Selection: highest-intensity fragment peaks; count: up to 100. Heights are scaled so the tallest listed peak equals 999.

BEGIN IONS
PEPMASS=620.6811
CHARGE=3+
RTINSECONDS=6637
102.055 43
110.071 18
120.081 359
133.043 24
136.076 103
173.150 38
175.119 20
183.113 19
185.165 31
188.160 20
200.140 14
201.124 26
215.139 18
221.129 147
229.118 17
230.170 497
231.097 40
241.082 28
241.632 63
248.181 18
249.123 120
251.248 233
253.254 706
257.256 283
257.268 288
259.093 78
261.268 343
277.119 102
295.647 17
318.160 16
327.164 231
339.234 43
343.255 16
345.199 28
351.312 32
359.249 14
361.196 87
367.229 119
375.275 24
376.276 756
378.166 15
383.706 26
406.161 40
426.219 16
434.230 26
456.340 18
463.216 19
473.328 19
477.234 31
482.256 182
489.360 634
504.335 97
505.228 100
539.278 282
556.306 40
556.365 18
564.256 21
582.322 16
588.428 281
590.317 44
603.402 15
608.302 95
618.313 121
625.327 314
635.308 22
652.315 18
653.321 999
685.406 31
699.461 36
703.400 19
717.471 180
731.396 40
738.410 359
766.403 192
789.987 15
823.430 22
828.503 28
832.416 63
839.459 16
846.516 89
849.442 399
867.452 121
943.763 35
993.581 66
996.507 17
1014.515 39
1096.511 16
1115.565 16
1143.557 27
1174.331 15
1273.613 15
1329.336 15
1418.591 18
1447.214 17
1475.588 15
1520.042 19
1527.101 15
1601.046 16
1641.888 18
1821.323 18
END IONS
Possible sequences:
#1 (tmt)-HN(deam)GNITFEEVIK(tmt) (0.99)
Chemical formula: C78[13C]8H136N18[15N]2O25
Theoretical neutral mass: 1859.0195 Da
Error: +1.1 ppm
Matched intensity: 68%
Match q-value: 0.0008
Source protein: Large ribosomal subunit protein uL11 (MGAL_10B088256, A0A8B6CEW5)
Fragment annotation: {"imm E": 102.055, "imm H": 110.071, "imm F": 120.081, "EV-CO internal": 201.124, "IT internal": 215.139, "TF-CO internal": 221.129, "EV internal": 229.118, "whole tag": 230.170, "EE-CO internal": 231.097, "EE-H2O internal": 241.082, "b2^2": 241.632, "TF internal": 249.123, "EE internal": 259.093, "FE internal": 277.119, "b4-H2O^2": 318.160, "b4^2": 327.164, "a1": 339.234, "y1-NH3": 359.249, "b1": 367.229, "y1": 376.276, "TFE internal": 378.166, "b5^2": 383.706, "FEE internal": 406.161, "b6^2": 434.230, "b2": 482.256, "y2": 489.360, "FEEV internal": 505.228, "b3": 539.278, "y3": 588.428, "a4": 625.327, "b4-H2O": 635.308, "b4": 653.321, "y4-H2O": 699.461, "y4": 717.471, "a5": 738.410, "b5": 766.403, "y5-H2O": 828.503, "a6": 839.459, "y5": 846.516, "b6-H2O": 849.442, "b6": 867.452, "y6": 993.581, "b7-H2O": 996.507, "b7": 1014.515, "a8": 1115.565, "b8": 1143.557}

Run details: In terms of species, the sample is from Mytilus galloprovincialis. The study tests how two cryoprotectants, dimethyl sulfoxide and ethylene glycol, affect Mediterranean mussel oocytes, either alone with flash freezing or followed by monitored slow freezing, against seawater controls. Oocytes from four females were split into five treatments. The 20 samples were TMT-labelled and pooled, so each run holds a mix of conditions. Recorded for this sample: material: oocytes; multiplexed conditions: seawater control, DMSO 1.5 M, ethylene glycol 1.5 M, each cryoprotectant with flash freezing or monitored slow freezing; fraction: 4. Digestion enzyme: trypsin. The instrument was LTQ Orbitrap Elite.